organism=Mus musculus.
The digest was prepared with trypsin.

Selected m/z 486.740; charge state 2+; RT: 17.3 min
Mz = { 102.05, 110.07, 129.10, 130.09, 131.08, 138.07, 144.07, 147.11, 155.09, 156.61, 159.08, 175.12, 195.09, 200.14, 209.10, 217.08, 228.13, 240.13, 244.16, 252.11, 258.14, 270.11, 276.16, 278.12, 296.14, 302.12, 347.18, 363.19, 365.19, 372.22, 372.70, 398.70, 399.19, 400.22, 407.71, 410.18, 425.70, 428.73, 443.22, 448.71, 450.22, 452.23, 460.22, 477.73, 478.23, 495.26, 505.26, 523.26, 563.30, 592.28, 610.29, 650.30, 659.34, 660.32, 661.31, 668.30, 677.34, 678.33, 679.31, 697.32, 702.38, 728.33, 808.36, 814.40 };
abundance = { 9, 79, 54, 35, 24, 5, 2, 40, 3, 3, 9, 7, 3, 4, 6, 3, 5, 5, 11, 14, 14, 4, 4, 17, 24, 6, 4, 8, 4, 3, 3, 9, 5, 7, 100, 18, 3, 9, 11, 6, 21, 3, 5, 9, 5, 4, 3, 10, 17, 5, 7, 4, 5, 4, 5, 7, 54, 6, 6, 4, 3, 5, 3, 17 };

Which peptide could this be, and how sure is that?
SAHNLSSEK (99%)

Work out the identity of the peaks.
y1 +K at 147.11; y2 +E at 276.16; y3 +S at 363.19; y4 +S at 450.22; y5 +L at 563.30; y6 +N at 677.34; y7 +H at 814.40; y7²⁺ at 407.71; y8²⁺ +A at 443.22; b2 +SA at 159.08; b3 +H at 296.14; b4 +N at 410.18; b5 +L at 523.26; b6 +S at 610.29; b7 +S at 697.32; y1-H2O at 129.10; y1-NH3 at 130.09; y2-H2O at 258.14; y6-H2O at 659.34; y6-NH3 at 660.32; y7-H2O²⁺ at 398.70; y7-NH3²⁺ at 399.19; b3-H2O at 278.12; b6-H2O at 592.28; b7-H2O at 679.31; b8-H2O at 808.36; a2 at 131.08; precursor-H2O²⁺ at 477.73; precursor-NH3²⁺ at 478.23; NL-CO internal at 200.14; AH internal at 209.10; SE internal at 217.08; NL internal at 228.13; HN internal at 252.11; HNL internal at 365.19; imm E at 102.05; imm H at 110.07

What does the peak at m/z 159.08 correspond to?
Peak m/z 159.08 -> b2: the first 2 residues (SA), charge 1+.